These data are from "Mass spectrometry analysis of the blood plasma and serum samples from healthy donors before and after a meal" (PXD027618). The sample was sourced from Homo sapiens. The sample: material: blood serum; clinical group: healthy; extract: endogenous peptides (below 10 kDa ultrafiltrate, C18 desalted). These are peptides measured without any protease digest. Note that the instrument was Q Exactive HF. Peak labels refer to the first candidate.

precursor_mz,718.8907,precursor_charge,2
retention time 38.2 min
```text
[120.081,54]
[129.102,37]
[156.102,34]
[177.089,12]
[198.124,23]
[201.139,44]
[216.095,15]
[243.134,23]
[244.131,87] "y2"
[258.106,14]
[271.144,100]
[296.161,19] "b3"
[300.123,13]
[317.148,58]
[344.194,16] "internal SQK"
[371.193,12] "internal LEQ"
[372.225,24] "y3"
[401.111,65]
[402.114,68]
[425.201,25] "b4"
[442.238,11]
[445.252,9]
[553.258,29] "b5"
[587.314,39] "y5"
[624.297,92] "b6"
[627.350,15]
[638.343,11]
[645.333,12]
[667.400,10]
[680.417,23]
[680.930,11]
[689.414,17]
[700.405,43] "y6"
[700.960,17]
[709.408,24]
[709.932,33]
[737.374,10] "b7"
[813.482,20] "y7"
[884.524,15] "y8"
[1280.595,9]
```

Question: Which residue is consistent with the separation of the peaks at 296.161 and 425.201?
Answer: The observed gap, 129.040, agrees with the residue mass of glutamate (E), 129.043.

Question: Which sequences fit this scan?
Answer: [Gln->pyro-Glu]-QALEQAIISQKPQ (firm)

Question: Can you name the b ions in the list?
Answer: b3, b4, b5, b6 and b7.

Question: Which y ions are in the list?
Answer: y2, y3, y5, y6, y7 and y8.